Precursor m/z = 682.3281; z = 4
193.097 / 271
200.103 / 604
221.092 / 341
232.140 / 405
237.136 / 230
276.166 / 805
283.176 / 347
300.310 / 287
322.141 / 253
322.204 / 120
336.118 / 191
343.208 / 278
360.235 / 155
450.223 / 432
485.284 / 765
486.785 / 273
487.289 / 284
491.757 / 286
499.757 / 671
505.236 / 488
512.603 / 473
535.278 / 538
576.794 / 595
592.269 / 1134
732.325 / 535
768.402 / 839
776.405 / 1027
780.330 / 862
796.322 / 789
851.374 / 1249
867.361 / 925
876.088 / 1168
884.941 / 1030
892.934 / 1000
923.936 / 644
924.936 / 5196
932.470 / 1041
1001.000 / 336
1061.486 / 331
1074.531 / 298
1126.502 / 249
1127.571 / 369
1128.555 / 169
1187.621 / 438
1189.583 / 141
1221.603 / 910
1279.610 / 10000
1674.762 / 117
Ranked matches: {"TGYEQFHSGPSPVDHDSLESKRPR": 0.90}
Elemental formula: C117H176N36O40 | Calculated mass: 2725.2845 Da | Matched intensity: 10% | Cleavages seen: 7 of 23 | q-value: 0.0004 | Organism: Mus musculus | Neutral mass: 2725.283 Da
Matched peaks: [(322.141, "b(3)"), (322.204, "y(5)^2"), (486.785, "y(8)^2"), (487.289, "y(8)^2 isotope"), (512.603, "y(13)^3"), (768.402, "y(13)^2"), (932.470, "y(17)^2"), (1001.000, "y(18)^2"), (1074.531, "y(19)^2")]

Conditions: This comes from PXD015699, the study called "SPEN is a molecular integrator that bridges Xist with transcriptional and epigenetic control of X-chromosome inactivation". Sample: Mus musculus. Experimental condition: material: nuclear extract; extract: GFP-trap immunoprecipitate. Proteolysis: trypsin. Spectra were acquired by HCD fragmentation; the instrument was Q Exactive HF-X.